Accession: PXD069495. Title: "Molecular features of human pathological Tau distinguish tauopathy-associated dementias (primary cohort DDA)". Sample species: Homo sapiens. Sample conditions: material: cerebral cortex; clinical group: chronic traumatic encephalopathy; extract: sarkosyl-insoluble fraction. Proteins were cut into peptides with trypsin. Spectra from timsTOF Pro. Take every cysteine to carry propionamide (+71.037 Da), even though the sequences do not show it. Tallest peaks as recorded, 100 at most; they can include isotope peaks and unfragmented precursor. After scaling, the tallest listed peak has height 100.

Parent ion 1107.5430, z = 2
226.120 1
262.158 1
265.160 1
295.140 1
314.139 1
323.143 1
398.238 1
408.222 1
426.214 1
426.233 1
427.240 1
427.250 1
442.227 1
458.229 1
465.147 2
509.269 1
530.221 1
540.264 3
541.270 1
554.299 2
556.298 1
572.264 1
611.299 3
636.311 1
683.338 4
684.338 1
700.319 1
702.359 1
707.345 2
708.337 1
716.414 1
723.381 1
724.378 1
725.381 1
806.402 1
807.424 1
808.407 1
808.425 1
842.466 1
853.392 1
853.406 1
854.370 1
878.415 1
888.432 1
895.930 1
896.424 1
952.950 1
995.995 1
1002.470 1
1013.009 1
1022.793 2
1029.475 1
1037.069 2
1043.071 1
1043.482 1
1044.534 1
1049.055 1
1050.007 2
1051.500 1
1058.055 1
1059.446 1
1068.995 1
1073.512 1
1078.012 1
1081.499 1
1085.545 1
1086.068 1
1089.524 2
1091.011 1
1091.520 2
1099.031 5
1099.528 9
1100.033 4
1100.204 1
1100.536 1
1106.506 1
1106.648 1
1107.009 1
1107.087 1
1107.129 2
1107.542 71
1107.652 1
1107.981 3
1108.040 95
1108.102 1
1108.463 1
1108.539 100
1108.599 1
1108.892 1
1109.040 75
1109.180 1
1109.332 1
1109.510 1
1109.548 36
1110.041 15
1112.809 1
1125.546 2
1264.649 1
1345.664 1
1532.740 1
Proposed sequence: PQSIQESQNLSMFLANHNR
Confidence in the match: firm, 99%
Mods: none | Formula: C93H148N30O31S | Calculated mass: 2213.0647 Da | Intensity explained: 76% | Bond coverage: 9 of 18 | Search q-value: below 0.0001 | From protein: Cytoplasmic FMR1-interacting protein 2 (CYFIP2, Q96F07) | Protein's organism: Homo sapiens | Observed mass: 2213.071 Da
Fragment annotation:
  226.120 b2
  295.140 b3-H2O
  323.143 ANH internal
  398.238 a4
  408.222 b4-H2O
  426.214 y3
  426.233 b4
  540.264 y4
  541.270 y4 M+1
  554.299 b5
  611.299 y5
  683.338 b6
  684.338 b6 M+1
  707.345 y6-NH3
  724.378 y6
  725.381 y6 M+1
  1050.007 y18-H2O++
  1089.524 y9
  1099.031 parent-NH3++
  1099.528 parent-NH3++ M+1
  1100.033 parent-NH3++ M+2
  1100.536 parent-NH3++ M+3
  1107.542 parent++
  1108.040 parent++ M+1
  1108.539 parent++ M+2
  1109.040 parent++ M+3
  1125.546 b10